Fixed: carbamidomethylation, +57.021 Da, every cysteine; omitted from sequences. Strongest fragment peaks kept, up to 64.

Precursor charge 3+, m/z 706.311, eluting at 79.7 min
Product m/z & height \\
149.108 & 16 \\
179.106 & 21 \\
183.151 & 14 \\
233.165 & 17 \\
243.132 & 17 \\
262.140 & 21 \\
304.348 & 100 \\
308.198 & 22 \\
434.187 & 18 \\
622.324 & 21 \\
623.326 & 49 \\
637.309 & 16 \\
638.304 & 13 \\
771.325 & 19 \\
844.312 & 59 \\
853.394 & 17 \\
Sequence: SSCEPPIFLEISYCGDDK
Chance of being right: 60%
Alternatives: n/a
Neutral mass: 2115.911 Da
Peak identities: y2 at 262.140; int(PPI) at 308.198; y4 at 434.187; b7 at 771.325; y7 at 844.312

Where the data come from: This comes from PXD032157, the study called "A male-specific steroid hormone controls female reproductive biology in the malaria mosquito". Material from Anopheles gambiae str. PEST was analysed. Proteolytic enzyme: trypsin. Fragment spectra were generated by HCD and measured on Q Exactive HF.